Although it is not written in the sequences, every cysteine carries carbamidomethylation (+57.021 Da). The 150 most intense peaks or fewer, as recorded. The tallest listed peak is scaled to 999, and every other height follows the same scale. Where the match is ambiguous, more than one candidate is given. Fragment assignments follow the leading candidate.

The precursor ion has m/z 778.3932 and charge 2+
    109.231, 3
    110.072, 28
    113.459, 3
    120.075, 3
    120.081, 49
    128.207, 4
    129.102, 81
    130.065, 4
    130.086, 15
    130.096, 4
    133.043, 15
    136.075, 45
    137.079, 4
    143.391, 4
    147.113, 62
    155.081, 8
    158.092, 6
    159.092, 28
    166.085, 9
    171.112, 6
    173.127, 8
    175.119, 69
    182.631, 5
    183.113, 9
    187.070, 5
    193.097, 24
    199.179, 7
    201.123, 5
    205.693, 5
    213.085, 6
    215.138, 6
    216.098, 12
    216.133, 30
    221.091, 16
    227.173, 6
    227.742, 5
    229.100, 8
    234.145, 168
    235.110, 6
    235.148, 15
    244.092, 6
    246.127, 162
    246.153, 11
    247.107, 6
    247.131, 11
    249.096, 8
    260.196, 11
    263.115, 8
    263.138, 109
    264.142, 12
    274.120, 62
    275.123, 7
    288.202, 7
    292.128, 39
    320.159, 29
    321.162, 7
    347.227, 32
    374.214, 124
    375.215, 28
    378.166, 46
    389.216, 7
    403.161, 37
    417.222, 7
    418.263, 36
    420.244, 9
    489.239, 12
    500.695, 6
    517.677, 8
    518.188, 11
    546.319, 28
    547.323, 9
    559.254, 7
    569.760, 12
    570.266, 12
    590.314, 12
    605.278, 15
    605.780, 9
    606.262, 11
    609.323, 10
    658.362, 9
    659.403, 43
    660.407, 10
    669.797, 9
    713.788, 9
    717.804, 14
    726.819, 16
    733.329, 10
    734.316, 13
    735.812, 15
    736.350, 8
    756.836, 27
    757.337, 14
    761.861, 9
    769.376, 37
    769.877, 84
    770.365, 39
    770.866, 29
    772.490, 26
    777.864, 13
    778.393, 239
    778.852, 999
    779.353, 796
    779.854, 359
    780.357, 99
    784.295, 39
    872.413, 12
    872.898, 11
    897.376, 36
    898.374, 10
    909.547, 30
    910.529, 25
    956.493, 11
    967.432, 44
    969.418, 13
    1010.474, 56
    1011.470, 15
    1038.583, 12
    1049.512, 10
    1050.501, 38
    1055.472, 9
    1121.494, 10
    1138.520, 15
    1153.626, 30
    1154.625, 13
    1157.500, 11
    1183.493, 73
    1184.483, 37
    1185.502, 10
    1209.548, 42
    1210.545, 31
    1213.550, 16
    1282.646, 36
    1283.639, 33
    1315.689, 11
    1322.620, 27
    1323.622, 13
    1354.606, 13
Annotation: y1 147.113, y2 234.145, y3 347.227, y4 418.263, y5 546.319, y6 659.403, y7 772.490, y8 909.547, y9 1038.583, y10 1153.626, y11 1282.646, b2 274.120, b3 403.161, b4 518.188, b6 784.295, b7 897.376, b8 1010.474, b9 1138.520, b9²⁺ 569.760, b10 1209.548, b10²⁺ 605.278, b11 1322.620, y1-H2O 129.102, y1-NH3 130.086, y2-H2O 216.133, b9-NH3 1121.494, a1 133.043, a2 246.127, parent-H2O²⁺ 769.376, parent-NH3²⁺ 769.877, parent²⁺ 778.393, IS-CO internal 173.127, IS-H2O internal 183.113, LL-CO internal 199.179, IS internal 201.123, LL internal 227.173, imm. H 110.072, y2 M+1 235.148, a2 M+1 247.131, b2 M+1 275.123, y5 M+1 547.323, b9²⁺ M+1 570.266, b10²⁺ M+1 605.780, y6 M+1 660.407, b7 M+1 898.374, b8 M+1 1011.470, y10 M+1 1154.625, b10 M+1 1210.545, y11 M+1 1283.639, b11 M+1 1323.622
Match: CLEDEHLLQAISK
Confidence in the match: 99%
Lower-ranked matches: none in contention
Modifications: only the fixed ones
Precursor error: +0.4 ppm
Bonds covered: 11 of 12

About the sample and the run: Biological source: Homo sapiens. Recorded for this sample: material: peripheral blood mononuclear cell nuclear extract; treatment: none (nuclear proteome); extract: nuclear extract, FASP digest; method: label-free, SAX fractionation; fraction: SAX pH 6. Proteolysis was carried out with trypsin. Tandem mass spectra were obtained by HCD.